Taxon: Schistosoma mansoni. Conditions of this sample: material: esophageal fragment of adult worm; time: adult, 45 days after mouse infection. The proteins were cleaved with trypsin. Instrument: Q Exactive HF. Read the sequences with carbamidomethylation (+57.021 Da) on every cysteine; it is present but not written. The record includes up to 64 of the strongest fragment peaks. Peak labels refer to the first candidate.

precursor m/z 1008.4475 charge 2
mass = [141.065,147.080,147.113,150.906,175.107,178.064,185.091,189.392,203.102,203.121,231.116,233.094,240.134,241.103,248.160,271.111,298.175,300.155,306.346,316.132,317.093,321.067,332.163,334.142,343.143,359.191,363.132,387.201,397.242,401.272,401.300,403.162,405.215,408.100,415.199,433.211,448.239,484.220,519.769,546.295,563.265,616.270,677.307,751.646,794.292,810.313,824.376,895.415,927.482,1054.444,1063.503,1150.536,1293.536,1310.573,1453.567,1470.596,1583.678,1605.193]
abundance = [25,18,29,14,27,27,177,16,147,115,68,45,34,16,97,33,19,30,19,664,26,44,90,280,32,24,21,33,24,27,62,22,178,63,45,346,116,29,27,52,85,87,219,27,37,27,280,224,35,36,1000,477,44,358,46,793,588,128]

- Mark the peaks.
  y1+ 147.113; y2+ 248.160; y4+ 448.239; y5+ 563.265; y6+ 677.307; y7+ 824.376; y8+ 895.415; y10+ 1063.503; y11+ 1150.536; y12+ 1310.573; y13+ 1470.596; y14+ 1583.678; b2+ 203.102; b3+ 334.142; b4+ 433.211; b5+ 546.295; y3-H2O+ 359.191; y12-NH3+ 1293.536; y13-NH3+ 1453.567; b2-H2O+ 185.091; b3-H2O+ 316.132; b4-H2O+ 415.199; a2+ 175.107; a4+ 405.215; internal MV-CO 203.121; internal MV 231.116; internal TM 233.094; internal PAA 240.134; internal CC 321.067; internal TMV 332.163; internal PAAF 387.201; internal CCS 408.100; internal PAAFND 616.270

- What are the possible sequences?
  TTMVICCSPAAFNDAETK
ID confidence: 99%